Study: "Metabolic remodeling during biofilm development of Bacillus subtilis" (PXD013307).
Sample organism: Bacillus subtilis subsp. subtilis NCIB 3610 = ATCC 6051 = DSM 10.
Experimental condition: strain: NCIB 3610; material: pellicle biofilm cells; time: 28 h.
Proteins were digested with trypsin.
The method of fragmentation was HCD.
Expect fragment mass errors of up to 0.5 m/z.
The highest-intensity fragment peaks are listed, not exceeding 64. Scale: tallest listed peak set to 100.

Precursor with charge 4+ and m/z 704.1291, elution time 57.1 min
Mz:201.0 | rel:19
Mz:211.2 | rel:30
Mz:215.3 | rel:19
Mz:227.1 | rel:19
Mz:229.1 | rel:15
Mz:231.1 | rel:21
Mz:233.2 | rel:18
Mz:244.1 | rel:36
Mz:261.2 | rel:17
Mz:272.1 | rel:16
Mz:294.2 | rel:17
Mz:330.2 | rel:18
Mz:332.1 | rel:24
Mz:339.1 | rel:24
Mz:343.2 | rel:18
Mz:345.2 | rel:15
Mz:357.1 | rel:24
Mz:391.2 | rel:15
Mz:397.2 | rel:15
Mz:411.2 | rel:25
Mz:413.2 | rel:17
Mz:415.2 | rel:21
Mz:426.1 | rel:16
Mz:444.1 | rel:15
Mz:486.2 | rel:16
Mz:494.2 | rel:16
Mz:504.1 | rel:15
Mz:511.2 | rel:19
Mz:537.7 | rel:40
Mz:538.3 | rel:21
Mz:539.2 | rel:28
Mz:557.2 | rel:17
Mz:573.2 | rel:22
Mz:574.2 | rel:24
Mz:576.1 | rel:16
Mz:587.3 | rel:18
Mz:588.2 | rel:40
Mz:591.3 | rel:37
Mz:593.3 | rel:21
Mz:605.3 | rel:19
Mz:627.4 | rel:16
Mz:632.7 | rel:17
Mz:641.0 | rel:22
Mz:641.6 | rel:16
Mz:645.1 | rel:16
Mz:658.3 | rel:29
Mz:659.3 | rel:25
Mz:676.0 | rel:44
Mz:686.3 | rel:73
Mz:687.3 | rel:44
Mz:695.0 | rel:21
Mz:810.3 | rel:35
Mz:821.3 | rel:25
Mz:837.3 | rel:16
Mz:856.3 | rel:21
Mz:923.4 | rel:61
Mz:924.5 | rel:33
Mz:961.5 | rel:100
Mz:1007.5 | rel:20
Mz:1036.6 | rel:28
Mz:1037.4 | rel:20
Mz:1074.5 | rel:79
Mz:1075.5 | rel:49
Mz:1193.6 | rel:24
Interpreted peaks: 201.0 -> a2, 229.1 -> b2, 357.1 -> a4, 397.2 -> y3, 411.2 -> y6²⁺, 494.2 -> y4-NH3, 511.2 -> y4, 537.7 -> y9²⁺, 593.3 -> b6-NH3 or y15³⁺, 658.3 -> y5, 810.3 -> b8, 821.3 -> y6, 923.4 -> b9, 924.5 -> b9 13C, 1036.6 -> b10, 1037.4 -> b10 13C, 1074.5 -> y9, 1075.5 -> y9 13C
Best hit: LDGVKPEAILIDQFAEPGVYFNHLK [90%]
Formula: C132H201N31O37
Theoretical neutral mass: 2812.4800 Da
Intensity explained: 33%
Backbone bonds with an ion: 9 of 24
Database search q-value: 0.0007